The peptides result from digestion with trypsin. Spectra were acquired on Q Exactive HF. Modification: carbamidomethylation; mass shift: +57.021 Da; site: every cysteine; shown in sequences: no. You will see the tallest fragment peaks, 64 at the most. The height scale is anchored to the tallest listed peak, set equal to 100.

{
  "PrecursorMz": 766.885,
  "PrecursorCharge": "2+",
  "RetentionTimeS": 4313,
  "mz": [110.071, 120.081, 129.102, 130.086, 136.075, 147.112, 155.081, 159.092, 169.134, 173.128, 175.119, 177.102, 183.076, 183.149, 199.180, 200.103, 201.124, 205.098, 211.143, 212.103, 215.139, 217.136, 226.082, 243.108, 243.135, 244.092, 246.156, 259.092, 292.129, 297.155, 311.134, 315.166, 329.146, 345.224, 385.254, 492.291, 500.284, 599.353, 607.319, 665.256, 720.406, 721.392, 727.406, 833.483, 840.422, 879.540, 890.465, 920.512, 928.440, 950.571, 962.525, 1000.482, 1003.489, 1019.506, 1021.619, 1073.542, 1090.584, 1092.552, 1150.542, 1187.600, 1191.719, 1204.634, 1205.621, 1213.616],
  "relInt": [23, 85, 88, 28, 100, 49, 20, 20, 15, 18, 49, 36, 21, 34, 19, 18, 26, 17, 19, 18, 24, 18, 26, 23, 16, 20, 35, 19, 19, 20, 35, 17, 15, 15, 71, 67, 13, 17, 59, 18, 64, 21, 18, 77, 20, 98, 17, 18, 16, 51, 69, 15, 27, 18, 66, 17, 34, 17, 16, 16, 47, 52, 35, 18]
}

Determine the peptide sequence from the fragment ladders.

Precursor at m/z 766.885 and 2+, hence neutral mass 1531.755 Da.

y ions read from the C-terminal end; the starting point is water plus a proton (19.018):
y1 175.119: +156.101 = R
y2 246.156: +71.037 = A
y3 345.224: +99.068 = V
y4 492.291: +147.067 = F
y5 607.319: +115.028 = D
y6 720.406: +113.087 = L/I
y7 833.483: +113.077 = L/I
y8 962.525: +129.042 = E
y9 1090.584: +128.059 = Q
y10 1204.634: +114.050 = N
How far from the last y ion to MH+? 328.13 = a gap (residues unknown)

From these steps alone: {328.13}NQELLDFVAR. Read L as L or I.

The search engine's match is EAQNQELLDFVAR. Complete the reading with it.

328.13: EAQ, 328.138 by calculation
Total: 1531.763 Da calculated, 1531.755 Da from the precursor.

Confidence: good
Peak labels: 175.119 y1; 246.156 y2; 345.224 y3; 492.291 y4; 607.319 y5; 720.406 y6; 833.483 y7; 962.525 y8; 1090.584 y9; 1204.634 y10; 329.146 b3; 1073.542 y9-NH3; 1187.600 y10-NH3; 183.076 b2-H2O; 311.134 b3-H2O; 120.081 immonium F